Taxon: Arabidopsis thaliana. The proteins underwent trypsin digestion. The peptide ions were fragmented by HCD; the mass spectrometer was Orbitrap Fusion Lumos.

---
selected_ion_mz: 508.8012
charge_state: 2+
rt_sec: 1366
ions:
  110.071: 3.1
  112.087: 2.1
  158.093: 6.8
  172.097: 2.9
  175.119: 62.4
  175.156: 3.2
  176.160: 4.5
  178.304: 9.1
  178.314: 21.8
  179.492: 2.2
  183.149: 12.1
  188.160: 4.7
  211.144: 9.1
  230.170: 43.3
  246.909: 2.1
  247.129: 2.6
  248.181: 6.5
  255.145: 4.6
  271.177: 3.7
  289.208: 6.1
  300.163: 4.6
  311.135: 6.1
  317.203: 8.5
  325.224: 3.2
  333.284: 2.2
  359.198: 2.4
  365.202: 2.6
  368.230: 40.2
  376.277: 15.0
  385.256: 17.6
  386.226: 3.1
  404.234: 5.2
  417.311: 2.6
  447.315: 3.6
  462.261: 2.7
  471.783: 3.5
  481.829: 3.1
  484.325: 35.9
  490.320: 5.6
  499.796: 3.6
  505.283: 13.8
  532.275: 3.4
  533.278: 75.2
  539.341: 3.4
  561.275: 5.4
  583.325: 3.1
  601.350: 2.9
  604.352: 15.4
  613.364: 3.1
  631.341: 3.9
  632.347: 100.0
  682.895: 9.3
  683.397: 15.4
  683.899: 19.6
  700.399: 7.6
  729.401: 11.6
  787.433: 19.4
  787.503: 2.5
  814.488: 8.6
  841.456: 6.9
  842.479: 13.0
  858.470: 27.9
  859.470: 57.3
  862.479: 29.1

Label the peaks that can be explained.
- b4, 632.35
- b3, 533.28
- y1, 175.12
- intact tag, 230.17
- y3-NH3, 368.23
- y4, 484.33
- y3, 385.26
- a4, 604.35
- a3, 505.28
- b6, 842.48
- PI-CO internal, 183.15
- b5, 729.40
- PI internal, 211.14
- a6, 814.49
- b1, 317.20
- y6, 700.40
- y1-NH3, 158.09
- a1, 289.21
- b2, 404.23
- y2-NH3, 271.18
- precursor-H2O²⁺, 499.80
- y5, 613.36
- b2-H2O, 386.23
- imm(R-NH3), 112.09

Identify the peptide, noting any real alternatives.
[+229.1629]-SSEVPIR
How sure: 99%

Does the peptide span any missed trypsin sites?
No.

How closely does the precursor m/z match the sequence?
The error is +1.3 ppm relative to the theoretical m/z of 508.8005.

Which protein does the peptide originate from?
Calcium-transporting ATPase 4, plasma membrane-type (ACA4, O22218), residues 135 to 141; the same sequence is also encoded elsewhere (other genes: 4).

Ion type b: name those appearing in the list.
b1, b2, b3, b4, b5 and b6.